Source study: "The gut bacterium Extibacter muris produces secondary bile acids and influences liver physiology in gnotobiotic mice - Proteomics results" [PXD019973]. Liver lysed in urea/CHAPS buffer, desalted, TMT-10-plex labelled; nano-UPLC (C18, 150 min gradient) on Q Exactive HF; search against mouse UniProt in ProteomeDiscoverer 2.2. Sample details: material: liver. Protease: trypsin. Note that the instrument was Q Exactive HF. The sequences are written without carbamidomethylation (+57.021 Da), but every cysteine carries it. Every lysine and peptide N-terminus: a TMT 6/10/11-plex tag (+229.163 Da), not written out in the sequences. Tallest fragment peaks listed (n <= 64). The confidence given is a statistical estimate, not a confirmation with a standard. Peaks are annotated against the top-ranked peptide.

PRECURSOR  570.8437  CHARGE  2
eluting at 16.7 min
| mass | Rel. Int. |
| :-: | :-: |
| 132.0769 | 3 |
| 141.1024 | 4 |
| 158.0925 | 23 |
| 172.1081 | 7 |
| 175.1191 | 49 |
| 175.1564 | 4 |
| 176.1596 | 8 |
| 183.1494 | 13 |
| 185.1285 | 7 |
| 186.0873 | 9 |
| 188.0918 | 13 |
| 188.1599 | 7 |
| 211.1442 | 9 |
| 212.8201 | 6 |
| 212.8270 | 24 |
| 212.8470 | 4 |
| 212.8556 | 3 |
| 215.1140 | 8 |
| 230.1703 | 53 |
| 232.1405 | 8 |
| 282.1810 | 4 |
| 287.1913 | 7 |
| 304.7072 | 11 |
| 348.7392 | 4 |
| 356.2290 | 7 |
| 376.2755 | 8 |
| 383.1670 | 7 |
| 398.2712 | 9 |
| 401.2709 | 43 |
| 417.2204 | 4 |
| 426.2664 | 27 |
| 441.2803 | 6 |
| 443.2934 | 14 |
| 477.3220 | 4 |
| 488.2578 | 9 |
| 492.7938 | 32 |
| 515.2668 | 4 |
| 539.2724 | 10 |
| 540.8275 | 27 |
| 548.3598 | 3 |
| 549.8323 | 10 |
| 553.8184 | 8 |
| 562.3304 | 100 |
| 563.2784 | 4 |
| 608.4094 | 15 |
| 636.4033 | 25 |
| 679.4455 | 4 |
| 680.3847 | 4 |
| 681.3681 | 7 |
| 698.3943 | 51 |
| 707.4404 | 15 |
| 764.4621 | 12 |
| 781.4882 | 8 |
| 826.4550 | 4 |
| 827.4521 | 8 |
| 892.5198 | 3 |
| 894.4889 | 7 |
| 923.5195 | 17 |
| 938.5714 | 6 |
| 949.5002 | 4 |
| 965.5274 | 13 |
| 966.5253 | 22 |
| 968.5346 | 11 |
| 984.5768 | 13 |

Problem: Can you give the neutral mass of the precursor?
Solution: Neutral mass: 1139.673 Da; formula: (m/z − 1.00728) × 2.

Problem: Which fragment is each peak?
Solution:
- 158.09: y(1)-17
- 175.12: y(1)
- 183.15: int. PI-28
- 185.13: int. IA
- 186.09: int. GQ
- 211.14: int. PI
- 215.11: y(2)-17
- 230.17: whole tag
- 232.14: y(2)
- 282.18: int. PIA
- 287.19: b(1)
- 417.22: y(4)
- 426.27: b(2)-17
- 443.29: b(2)
- 488.26: y(5)
- 562.33: prec-17(2+)
- 636.40: b(4)-17
- 681.37: y(7)-17
- 698.39: y(7)
- 707.44: b(5)-17
- 764.46: b(6)-17
- 781.49: b(6)
- 892.52: b(7)-17

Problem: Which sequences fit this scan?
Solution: GRPIAGQGR
Certainty: 99%

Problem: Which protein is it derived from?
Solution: Copper chaperone for superoxide dismutase (Ccs, Q9WU84), residues 256 to 264.

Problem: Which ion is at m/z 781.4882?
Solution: The signal at m/z 781.4882 corresponds to b(6), namely the first 6 residues (GRPIAG), charge 1+.

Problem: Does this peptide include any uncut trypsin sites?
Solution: None present.

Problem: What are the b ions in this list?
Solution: b1, b2 and b6.